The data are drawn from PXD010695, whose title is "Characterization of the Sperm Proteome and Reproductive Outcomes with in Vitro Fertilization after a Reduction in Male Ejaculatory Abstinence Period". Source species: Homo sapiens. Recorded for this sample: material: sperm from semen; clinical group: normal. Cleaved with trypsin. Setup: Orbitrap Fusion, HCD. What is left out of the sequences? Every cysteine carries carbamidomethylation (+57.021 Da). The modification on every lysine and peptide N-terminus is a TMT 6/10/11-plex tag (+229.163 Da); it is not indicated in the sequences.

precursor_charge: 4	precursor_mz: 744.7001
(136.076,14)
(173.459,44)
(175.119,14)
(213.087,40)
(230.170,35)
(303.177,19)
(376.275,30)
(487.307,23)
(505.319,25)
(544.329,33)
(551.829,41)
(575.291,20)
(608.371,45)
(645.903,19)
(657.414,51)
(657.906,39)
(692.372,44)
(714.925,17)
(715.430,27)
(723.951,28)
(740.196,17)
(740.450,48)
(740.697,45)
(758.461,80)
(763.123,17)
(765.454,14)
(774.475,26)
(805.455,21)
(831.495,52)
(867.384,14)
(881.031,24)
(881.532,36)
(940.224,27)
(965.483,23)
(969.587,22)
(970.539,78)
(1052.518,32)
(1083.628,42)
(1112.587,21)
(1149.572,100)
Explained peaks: 376.275 = y1 +K, 505.319 = y2 +E, 645.903 = y7 2+, 723.951 = y9 2+ +GV, 774.475 = y10 2+ +T, 831.495 = y11 2+ +N, 881.031 = y12 2+ +V, 487.307 = b5 2+, 551.829 = b6 2+ +E, 608.371 = b7 2+ +I, 657.906 = b8 2+ +V, 714.925 = b9 2+ +N, 765.454 = b10 2+ +T, 715.430 = y9-NH3 2+, 740.196 = precursor-H2O 4+, 740.450 = precursor-NH3 4+, 657.414 = int KAVE, 230.170 = intact tag, 740.697 = precursor-NH3 4+ iso1, 881.532 = y12 2+ iso1
Interpretation: SKAVEEIVNTGVTVIKDEK
Confidence in the match: secure, 99%
Calculated monoisotopic mass: 2974.7726 Da
Bond coverage: 9 of 18
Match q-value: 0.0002
Precursor neutral mass: 2974.771 Da